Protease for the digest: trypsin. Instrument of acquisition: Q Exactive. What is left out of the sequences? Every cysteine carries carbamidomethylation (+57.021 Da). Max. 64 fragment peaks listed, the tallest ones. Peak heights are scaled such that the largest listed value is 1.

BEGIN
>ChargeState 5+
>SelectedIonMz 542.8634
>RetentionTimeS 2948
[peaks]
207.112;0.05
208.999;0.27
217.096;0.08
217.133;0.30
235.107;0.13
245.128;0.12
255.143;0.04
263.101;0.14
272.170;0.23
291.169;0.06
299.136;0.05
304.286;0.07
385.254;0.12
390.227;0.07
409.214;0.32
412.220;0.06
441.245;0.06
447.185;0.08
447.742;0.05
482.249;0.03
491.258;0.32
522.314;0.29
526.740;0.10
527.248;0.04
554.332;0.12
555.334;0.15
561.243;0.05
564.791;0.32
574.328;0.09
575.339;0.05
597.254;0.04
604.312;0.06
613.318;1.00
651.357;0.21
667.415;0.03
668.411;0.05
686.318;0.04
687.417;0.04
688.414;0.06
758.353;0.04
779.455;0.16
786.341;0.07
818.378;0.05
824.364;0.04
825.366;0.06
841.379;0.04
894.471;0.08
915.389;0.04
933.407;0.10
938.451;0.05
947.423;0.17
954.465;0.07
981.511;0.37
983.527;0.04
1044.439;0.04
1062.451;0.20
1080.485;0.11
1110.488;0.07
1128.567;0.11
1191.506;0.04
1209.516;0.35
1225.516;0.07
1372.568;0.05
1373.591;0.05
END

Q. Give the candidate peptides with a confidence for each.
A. FDGDLTHFFEYIPFSDKEHLPR [99%]

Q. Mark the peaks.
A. 217.133 = PF-28 internal, 235.107 = a2, 245.128 = PF internal, 255.143 = y2-17, 263.101 = b2, 272.170 = y2, 385.254 = y3, 390.227 = y6^2+, 409.214 = y10^3+, 447.185 = PFSD internal, 447.742 = y7^2+, 482.249 = y8-18^2+, 491.258 = y8^2+, 522.314 = y4, 561.243 = HFFE internal, 564.791 = y9^2+, 604.312 = y10-18^2+, 613.318 = y10^2+, 651.357 = y5, 779.455 = y6, 786.341 = b7, 894.471 = y7, 915.389 = b8-18, 933.407 = b8, 954.465 = y15-17^2+, 981.511 = y8, 1062.451 = b9-18, 1080.485 = b9, 1128.567 = y9, 1191.506 = b10-18, 1209.516 = b10, 1372.568 = b11

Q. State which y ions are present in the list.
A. y2, y3, y4, y5, y6, y7, y8, y9 and y10.